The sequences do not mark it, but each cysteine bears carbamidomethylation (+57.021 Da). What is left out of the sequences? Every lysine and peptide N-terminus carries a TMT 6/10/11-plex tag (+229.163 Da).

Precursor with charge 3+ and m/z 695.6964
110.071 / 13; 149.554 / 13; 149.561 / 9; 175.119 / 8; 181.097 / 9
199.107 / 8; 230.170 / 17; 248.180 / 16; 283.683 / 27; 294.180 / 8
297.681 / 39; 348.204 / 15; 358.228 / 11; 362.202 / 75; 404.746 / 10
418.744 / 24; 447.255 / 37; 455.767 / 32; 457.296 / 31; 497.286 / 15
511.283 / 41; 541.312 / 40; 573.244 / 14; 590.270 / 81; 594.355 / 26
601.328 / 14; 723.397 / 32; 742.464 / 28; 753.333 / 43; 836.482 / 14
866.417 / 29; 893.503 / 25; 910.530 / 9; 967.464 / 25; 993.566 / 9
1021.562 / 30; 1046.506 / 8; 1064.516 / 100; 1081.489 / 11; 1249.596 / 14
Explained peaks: {"H immonium": 110.071, "y1": 175.119, "internal-PT-H2O": 181.097, "internal-PT": 199.107, "intact tag": 230.170, "b3^2": 297.681, "b1": 358.228, "b4^2": 362.202, "b5^2": 418.744, "b6^2": 447.255, "b2": 457.296, "b7^2": 511.283, "y5-NH3": 573.244, "y5": 590.270, "b3": 594.355, "b9-H2O^2": 601.328, "b4": 723.397, "y6": 753.333, "b5": 836.482, "y7": 866.417, "b6": 893.503, "y8": 967.464, "a7": 993.566, "b7": 1021.562, "y9-H2O": 1046.506, "y9": 1064.516, "y11": 1249.596}
Best match: QVHELGQPTLYPGTCR, 99%
Calculated monoisotopic mass: 2084.0676 Da
Precursor mass error: -0.1 ppm
Share of listed intensity explained: 77%
Bond coverage: 12 of 15
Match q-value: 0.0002
Species: Chaetomium thermophilum
Neutral mass: 2084.067 Da
Order taken from the database: P12-C15

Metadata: The sample derives from Thermochaetoides thermophila. The sample: strain: CGMCC 3.17990; material: mycelium; medium: CCM medium; time: 3 days growth; temperature: 30, 50 and 55 °C mixed in one TMT set; fraction: 9. Digested with trypsin. Acquired on Q Exactive Plus with HCD.